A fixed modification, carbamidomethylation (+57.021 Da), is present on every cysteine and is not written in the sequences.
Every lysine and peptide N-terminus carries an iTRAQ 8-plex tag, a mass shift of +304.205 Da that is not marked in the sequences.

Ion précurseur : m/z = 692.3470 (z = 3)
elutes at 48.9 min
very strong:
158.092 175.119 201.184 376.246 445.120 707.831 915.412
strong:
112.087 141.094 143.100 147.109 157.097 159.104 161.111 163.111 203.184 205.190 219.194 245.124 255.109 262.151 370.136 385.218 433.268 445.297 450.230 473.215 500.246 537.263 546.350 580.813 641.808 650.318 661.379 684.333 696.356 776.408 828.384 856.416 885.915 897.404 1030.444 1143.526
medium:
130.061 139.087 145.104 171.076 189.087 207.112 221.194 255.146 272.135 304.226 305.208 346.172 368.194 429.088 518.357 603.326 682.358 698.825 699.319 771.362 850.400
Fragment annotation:
175.119 → y1
262.151 → y2
450.230 → y4
537.263 → y5
684.333 → y6
771.362 → y7
828.384 → y8
915.412 → y9
1030.444 → y10
1143.526 → y11
650.318 → y12^2+
707.831 → y13^2+
850.400 → y16^2+
376.246 → b1
433.268 → b2
546.350 → b3
661.379 → b4
776.408 → b5
580.813 → b8^2+
696.356 → b11^2+
158.092 → y1-NH3
245.124 → y2-NH3
346.172 → y3-NH3
897.404 → y9-H2O
641.808 → y12-NH3^2+
698.825 → y13-H2O^2+
699.319 → y13-NH3^2+
518.357 → a3
171.076 → int ST-H2O
189.087 → int ST
272.135 → int DR
385.218 → int DRL
500.246 → int LDDR
112.087 → imm. R-NH3
305.208 → tag ion
Shortlist:
* AGLDDRLDSGSFSSTSR (confidence 0.99)
Modifications: only the fixed ones
Molecular formula: C78[13C]7H139N26[15N]O33
Error: -2.0 ppm
Share of listed intensity explained: 63%
Backbone bonds with an ion: 15 of 16
Source protein: Protein transport protein sec16 (Sec16a, A0A8I5ZTA3)
Location: 385-401
Measured neutral mass: 2074.019 Da

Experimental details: Material from Rattus rattus was analysed. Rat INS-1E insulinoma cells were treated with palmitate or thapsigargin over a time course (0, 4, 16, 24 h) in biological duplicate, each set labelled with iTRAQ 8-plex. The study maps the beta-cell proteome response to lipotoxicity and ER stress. Proteolysis: trypsin. The peptide ions were fragmented by HCD; the mass spectrometer was LTQ Orbitrap Velos.